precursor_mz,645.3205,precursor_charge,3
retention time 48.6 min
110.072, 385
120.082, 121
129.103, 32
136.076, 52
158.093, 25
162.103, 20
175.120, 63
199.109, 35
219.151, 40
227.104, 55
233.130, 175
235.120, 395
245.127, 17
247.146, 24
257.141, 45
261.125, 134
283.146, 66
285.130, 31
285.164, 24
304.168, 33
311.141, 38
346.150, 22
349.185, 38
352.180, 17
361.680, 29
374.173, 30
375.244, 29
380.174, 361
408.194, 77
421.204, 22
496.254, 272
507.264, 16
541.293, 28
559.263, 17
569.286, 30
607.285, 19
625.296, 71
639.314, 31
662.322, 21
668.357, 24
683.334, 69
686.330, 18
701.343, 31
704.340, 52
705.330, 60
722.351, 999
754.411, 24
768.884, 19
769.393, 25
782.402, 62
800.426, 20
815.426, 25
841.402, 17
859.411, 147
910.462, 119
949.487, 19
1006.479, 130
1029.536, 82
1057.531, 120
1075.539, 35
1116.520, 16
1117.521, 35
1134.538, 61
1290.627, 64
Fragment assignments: y1 = 175.120; y3 = 349.185; y4 = 496.254; y5 = 625.296; y6 = 722.351; y6^2 = 361.680; y7 = 859.411; y8 = 1006.479; y9 = 1134.538; y11 = 1290.627; y13^2 = 768.884; b2 = 235.120; b6 = 701.343; b9 = 1075.539; y1-NH3 = 158.093; y2-NH3 = 245.127; y5-H2O = 607.285; y6-H2O = 704.340; y6-NH3 = 705.330; y7-H2O = 841.402; y7-H2O^2 = 421.204; y9-H2O = 1116.520; y9-NH3 = 1117.521; y9-NH3^2 = 559.263; b3-H2O = 380.174; b6-H2O = 683.334; b7-H2O = 782.402; b8-H2O = 910.462; b9-H2O = 1057.531; parent-H2O^3 = 639.314; internal PE-CO = 199.109; internal FV-CO = 219.151; internal PE = 227.104; internal PY-CO = 233.130; internal FV = 247.146; internal PY = 261.125; internal YF-CO = 283.146; internal FVG = 304.168; internal YF = 311.141; internal PEF = 374.173; internal PYF = 408.194; internal PYFV = 507.264; immonium H = 110.072; immonium F = 120.082; immonium Y = 136.076
First choice: HPYFVGVQFHPEFSSR
Posterior probability: 0.99
Close rivals: -
PTMs: none; Formula: C92H124N24O23; Monoisotopic mass: 1932.9271 Da; Error: +6.5 ppm; Cleavages seen: 12 of 15; Protein match: CTP synthase 2 (CTPS2, Q9NRF8); Protein positions: 517-532; Species: Homo sapiens; Measured neutral mass: 1932.940 Da; Stretches of unproven order: H1-P2, F4-V5

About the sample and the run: This one is from Homo sapiens. The fragments were produced by HCD.